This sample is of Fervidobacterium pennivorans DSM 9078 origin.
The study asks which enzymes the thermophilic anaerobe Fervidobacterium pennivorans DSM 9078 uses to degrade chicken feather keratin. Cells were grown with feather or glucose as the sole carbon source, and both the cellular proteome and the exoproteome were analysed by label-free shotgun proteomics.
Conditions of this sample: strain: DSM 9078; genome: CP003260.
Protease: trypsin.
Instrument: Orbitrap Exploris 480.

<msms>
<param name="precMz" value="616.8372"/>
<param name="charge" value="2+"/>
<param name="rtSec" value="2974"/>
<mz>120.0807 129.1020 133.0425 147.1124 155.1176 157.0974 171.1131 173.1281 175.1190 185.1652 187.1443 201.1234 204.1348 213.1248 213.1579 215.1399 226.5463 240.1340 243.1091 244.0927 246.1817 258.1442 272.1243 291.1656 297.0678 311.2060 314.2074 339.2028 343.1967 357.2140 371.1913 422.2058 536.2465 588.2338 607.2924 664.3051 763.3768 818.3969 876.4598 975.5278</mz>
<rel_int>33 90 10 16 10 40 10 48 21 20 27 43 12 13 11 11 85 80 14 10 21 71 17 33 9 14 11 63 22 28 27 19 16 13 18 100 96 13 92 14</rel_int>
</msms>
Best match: GVTVIVGANMSGK [99%]
Molecular formula: C52H93N15O17S
Calculated mass: 1231.6595 Da
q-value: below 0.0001
Species: Fervidobacterium pennivorans
Residues the ladder does not order: G1-V2
Marked peaks: y7 at 664.3051 | y8 at 763.3768 | y9 at 876.4598 | a2 at 129.1020 | b3-H2O at 240.1340 | b3 at 258.1442 | b4-H2O at 339.2028 | internal VT-CO at 173.1281 | internal VT at 201.1234 | b2 at 157.0974 | y3 at 291.1656 | b4 at 357.2140 | internal VI-CO at 185.1652 | y4 at 422.2058 | y6 at 607.2924 | y5 at 536.2465 | y1 at 147.1124 | y10 at 975.5278 | internal GAN at 243.1091 | y2 at 204.1348 | internal VI at 213.1579 | internal TVI at 314.2074